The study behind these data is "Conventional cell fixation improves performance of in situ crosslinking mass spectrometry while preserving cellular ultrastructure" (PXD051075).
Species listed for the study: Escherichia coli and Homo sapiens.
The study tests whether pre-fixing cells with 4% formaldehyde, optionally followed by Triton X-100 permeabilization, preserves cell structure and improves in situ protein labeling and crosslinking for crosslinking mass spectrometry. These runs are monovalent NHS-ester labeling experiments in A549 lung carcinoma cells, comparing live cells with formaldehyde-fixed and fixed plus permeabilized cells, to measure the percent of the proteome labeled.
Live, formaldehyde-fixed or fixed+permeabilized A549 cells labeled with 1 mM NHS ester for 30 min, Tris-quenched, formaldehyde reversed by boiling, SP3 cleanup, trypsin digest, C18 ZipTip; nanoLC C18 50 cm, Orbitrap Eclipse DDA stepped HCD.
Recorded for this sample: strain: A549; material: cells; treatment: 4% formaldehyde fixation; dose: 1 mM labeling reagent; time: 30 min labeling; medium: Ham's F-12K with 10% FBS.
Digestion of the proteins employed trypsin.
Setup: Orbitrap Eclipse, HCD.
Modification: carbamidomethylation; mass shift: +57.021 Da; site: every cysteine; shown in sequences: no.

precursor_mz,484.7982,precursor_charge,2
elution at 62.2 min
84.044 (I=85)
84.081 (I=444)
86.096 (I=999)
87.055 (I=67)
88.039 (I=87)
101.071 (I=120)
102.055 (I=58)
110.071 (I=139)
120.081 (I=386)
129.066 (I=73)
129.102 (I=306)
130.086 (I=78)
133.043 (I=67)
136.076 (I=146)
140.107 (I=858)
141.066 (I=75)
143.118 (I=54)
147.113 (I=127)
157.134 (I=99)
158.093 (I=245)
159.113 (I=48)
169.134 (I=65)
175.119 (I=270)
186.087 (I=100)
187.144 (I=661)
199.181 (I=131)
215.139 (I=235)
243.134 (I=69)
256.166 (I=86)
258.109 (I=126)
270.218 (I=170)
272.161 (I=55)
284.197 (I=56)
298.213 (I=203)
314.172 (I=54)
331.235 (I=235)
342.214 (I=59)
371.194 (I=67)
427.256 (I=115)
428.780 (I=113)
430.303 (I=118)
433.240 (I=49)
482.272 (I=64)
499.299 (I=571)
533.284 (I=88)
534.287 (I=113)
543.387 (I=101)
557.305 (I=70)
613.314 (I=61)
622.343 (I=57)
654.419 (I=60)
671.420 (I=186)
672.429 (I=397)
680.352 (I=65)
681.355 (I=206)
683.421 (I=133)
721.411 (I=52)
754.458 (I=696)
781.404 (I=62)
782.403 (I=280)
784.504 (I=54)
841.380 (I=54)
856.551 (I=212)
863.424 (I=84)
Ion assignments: y1 +R (175.119) | y4 +PNI (499.299) | y5 +K[Propionyl] (683.421) | y5(2+) (342.214) | y6 +A (754.458) | b2 +TL (215.139) | y1-NH3 (158.093) | y4-NH3 (482.272) | a2 (187.144) | imm(L/I) (86.096) | imm(N) (87.055)
Best candidate: TLAK[Propionyl]PNIR, probability 90%
Molecular formula: C43H77N13O12
Precursor mass error: +0.4 ppm
Explained intensity: 36%
Protein match: Trifunctional enzyme subunit beta, mitochondrial (HADHB, P55084)
Location: 45-52
Observed mass: 967.582 Da
Order taken from the database: T1-L2, P5-I7